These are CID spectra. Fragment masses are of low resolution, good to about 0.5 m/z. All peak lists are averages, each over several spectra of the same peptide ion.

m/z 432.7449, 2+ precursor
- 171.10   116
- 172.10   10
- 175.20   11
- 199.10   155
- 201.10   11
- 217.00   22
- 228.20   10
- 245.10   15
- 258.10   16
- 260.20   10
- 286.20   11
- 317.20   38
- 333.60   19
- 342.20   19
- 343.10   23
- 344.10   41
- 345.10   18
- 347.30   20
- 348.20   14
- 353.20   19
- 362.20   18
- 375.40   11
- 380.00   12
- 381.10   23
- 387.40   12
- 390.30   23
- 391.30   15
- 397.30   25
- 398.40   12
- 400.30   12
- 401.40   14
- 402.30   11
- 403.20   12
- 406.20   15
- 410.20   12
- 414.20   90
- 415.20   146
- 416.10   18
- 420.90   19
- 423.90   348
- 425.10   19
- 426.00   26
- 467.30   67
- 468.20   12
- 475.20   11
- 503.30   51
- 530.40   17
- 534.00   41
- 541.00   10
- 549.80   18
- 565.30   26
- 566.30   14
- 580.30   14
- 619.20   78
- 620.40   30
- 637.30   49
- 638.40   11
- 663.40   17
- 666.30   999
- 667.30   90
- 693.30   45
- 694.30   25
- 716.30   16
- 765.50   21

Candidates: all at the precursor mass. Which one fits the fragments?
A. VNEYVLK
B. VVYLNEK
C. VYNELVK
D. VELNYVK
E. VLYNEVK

Candidate B: VVYLNEK. Count of matched b and y ions: 3 for A, 8 for B, 3 for C, 3 for D and 4 for E.

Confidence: probable
Fragment annotation:
mz,ion
171.10,a_2
199.10,b_2
344.10,b_3-H2O
390.30,y_3
423.90,parent-H2O++
503.30,y_4
666.30,y_5
667.30,y_5 isotope
765.50,y_6